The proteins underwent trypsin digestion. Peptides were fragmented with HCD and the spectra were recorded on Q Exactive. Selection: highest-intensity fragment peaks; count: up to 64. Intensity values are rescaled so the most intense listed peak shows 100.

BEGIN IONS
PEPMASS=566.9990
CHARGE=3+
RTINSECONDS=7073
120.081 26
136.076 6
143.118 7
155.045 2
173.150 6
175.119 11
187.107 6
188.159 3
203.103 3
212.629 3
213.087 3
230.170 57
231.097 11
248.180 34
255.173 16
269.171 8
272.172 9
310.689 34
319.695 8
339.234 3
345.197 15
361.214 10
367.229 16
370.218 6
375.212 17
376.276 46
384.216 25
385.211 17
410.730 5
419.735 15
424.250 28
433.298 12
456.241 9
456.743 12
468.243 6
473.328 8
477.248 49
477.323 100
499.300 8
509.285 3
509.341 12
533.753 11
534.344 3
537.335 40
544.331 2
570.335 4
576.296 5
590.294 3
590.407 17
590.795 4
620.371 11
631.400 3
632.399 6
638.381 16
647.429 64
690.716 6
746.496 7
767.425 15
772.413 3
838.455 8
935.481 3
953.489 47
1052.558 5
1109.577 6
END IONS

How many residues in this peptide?
It has 12 residues.

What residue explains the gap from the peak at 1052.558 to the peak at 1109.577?
A difference of 57.019 is observed; it matches glycine (G), residue mass 57.021.

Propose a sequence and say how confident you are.
1. (+229.16)-HGLTEADVGITK(+229.16) 99%

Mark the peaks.
376.276 (y1), 477.323 (y2), 590.407 (y3), 647.429 (y4), 746.496 (y5), 367.229 (b1), 424.250 (b2), 212.629 (b2^2), 537.335 (b3), 269.171 (b3^2), 638.381 (b4), 319.695 (b4^2), 767.425 (b5), 384.216 (b5^2), 838.455 (b6), 419.735 (b6^2), 953.489 (b7), 477.248 (b7^2), 1052.558 (b8), 1109.577 (b9), 620.371 (b4-H2O), 310.689 (b4-H2O^2), 375.212 (b5-H2O^2), 410.730 (b6-H2O^2), 935.481 (b7-H2O), 468.243 (b7-H2O^2), 339.234 (a1), 509.341 (a3), 203.103 (int TE-CO), 213.087 (int TE-H2O), 231.097 (int TE), 385.211 (int DVGI), 230.170 (tag ion)

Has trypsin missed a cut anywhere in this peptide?
No site was missed.

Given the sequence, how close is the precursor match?
Calculation gives m/z 566.9979, hence an error of +2.0 ppm.

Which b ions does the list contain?
b1, b2, b3, b4, b5, b6, b7, b8 and b9.